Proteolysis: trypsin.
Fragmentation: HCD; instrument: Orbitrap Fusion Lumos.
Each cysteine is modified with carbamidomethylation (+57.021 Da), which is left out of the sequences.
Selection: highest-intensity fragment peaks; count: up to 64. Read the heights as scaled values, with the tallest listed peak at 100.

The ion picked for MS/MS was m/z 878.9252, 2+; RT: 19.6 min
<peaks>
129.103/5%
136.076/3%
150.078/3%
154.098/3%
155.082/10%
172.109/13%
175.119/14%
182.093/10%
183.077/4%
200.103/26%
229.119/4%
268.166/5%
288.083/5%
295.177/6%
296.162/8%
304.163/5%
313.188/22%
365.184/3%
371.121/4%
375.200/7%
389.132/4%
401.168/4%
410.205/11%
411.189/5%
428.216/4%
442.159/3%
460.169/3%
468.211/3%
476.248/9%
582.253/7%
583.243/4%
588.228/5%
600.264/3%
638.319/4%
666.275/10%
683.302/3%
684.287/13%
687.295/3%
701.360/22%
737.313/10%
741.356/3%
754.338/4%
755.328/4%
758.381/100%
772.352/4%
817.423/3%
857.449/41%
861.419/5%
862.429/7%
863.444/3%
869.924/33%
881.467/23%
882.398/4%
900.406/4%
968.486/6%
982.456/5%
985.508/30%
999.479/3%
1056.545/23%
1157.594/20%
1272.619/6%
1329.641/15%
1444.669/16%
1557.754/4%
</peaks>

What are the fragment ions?
155.08 is int(GP), 172.11 is a2, 175.12 is y1, 182.09 is b2-H2O, 183.08 is b2-NH3, 200.10 is b2, 229.12 is int(ID), 288.08 is int(DGD), 295.18 is b3-H2O, 296.16 is b3-NH3, 304.16 is y2, 313.19 is b3, 375.20 is y3, 389.13 is int(DGDT), 401.17 is int(IDGD), 410.21 is b4-H2O, 411.19 is b4-NH3, 428.22 is b4, 468.21 is b5-NH3, 476.25 is y4, 582.25 is b6-H2O, 583.24 is b6-NH3, 600.26 is b6, 683.30 is b7-H2O, 684.29 is b7-NH3, 701.36 is y6, 741.36 is y7-NH3, 754.34 is b8-H2O, 755.33 is b8-NH3, 758.38 is y7, 772.35 is b8, 857.45 is y8, 869.92 is precursor-H2O++, 882.40 is b9-H2O, 900.41 is b9, 968.49 is y9-NH3, 982.46 is b10-NH3, 985.51 is y9, 999.48 is b10, 1056.55 is y10, 1157.59 is y11, 1272.62 is y12, 1329.64 is y13, 1444.67 is y14, 1557.75 is y15

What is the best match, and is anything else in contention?
QAIDGDTAQVGPQTAER
Confidence in the match: 0.99

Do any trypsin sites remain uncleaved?
None present.